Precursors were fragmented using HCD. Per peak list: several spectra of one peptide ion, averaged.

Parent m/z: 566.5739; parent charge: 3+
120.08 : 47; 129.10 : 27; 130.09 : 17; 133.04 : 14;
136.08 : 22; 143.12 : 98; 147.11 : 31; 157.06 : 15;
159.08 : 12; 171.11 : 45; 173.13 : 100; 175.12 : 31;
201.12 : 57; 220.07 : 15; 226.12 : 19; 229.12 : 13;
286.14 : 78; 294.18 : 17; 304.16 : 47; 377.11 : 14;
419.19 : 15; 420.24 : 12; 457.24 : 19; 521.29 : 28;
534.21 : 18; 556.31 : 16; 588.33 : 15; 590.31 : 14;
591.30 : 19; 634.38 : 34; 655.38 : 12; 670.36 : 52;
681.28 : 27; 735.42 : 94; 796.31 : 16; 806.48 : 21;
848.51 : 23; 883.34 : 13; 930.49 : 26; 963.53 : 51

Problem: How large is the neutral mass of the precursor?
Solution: 1696.700 Da = 3 × (m/z − 1.00728).

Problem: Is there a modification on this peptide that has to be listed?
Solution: No, none to report.

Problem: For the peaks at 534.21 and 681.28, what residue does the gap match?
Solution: Observed difference: 147.07. Matching residue: phenylalanine (F). Residue mass: 147.07.

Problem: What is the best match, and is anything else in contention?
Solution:
1) MNNGLVDASDFDDER - 99%

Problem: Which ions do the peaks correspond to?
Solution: 120.08 imm F, 175.12 y1, 304.16 y2, 419.19 y3, 534.21 y4, 681.28 y5, 796.31 y6, 883.34 y7

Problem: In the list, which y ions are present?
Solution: y1, y2, y3, y4, y5, y6 and y7.

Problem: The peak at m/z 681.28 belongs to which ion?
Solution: That's y5 at m/z 681.28, in other words the last 5 residues (FDDER), charge 1+.